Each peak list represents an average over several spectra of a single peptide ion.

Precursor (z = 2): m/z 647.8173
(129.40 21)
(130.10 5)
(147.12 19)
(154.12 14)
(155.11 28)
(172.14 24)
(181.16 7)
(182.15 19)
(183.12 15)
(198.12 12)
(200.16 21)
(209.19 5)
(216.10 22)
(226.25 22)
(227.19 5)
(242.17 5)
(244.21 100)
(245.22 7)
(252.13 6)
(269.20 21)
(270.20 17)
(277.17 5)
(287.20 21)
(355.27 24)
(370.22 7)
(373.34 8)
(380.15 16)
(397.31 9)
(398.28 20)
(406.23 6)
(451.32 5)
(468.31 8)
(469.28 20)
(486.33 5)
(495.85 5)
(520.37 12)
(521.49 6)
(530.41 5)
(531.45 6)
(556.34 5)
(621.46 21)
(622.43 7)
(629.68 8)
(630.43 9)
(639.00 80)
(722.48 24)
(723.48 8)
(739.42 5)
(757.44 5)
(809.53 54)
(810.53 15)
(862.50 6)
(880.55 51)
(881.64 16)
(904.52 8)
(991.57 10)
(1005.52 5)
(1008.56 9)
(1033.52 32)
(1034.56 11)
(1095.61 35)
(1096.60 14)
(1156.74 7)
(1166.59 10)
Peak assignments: 130.10: y1-NH3 | 147.12: y1 | 172.14: a2 | 182.15: b2-H2O | 200.16: b2 | 226.25: y2-H2O | 244.21: y2 | 269.20: b3-H2O | 287.20: b3 | 355.27: y3-H2O | 373.34: y3 | 397.31: b4-H2O | 398.28: b4-NH3 | 468.31: b5-H2O | 469.28: b5-NH3 | 486.33: b5 | 495.85: y9-H2O 2+ | 520.37: y4 | 556.34: b6-NH3 | 621.46: y5 | 622.43: y5 isotope | 639.00: precursor-H2O 2+ | 722.48: y6 | 723.48: y6 isotope | 757.44: b8-H2O | 809.53: y7 | 810.53: y7 isotope | 862.50: y8-H2O | 880.55: y8 | 881.64: y8 isotope | 904.52: b9-H2O | 991.57: y9-NH3 | 1008.56: y9 | 1033.52: b10-H2O | 1034.56: b10-H2O isotope | 1095.61: y10 | 1096.60: y10 isotope | 1166.59: y11
Leading candidate: QASQASTTFEPK [confident, 99%]
Share of listed intensity explained: 75%

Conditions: This sample is of Zea mays origin. How were the ions fragmented? By HCD. The fragment scans are low resolution (about ±0.5 m/z).